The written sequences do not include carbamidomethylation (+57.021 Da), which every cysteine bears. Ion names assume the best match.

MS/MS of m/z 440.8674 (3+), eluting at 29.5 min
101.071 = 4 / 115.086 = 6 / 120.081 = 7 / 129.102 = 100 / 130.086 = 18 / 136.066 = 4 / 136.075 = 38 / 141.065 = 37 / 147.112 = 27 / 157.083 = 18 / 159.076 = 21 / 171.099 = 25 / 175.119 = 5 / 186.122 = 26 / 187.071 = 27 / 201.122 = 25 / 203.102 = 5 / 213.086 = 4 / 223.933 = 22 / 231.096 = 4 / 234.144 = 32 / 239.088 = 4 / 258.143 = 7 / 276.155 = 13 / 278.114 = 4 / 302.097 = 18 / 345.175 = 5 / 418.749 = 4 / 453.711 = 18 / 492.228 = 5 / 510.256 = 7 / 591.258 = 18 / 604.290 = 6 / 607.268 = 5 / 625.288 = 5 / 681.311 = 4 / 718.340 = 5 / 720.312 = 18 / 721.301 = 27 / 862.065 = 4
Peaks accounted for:
y_1 +K	147.112
y_2 +S	234.144
y_4 +EE	492.228
y_7 +GGN(+0.98)	721.301
y_9++ +GK	453.711
y_10++ +L	510.256
y_12++ +DD	625.288
b_2 +AD	187.071
b_3 +D	302.097
y_1-H2O	129.102
y_1-NH3	130.086
y_3-H2O	345.175
a_2	159.076
Call: ADDLGKGGN(+0.98)EESK (strong)
Modifications: deamidation on N9
Molecular formula: C52H85N15O25
Calculated mass: 1319.5841 Da
Matched intensity: 49%
Bonds covered: 8 of 12
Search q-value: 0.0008
Neutral mass: 1319.580 Da
Order not fixed by the main ion series: G5-K6, G7-N9

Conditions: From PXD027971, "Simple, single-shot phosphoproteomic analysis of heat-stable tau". Species in the dataset: Macaca mulatta and Rattus norvegicus. Sample details: material: dorsolateral prefrontal cortex; time: 7 years of age; age group: young; extract: heat-stable fraction, total lysate (unenriched). The proteins were cleaved with trypsin. The instrument was Q Exactive.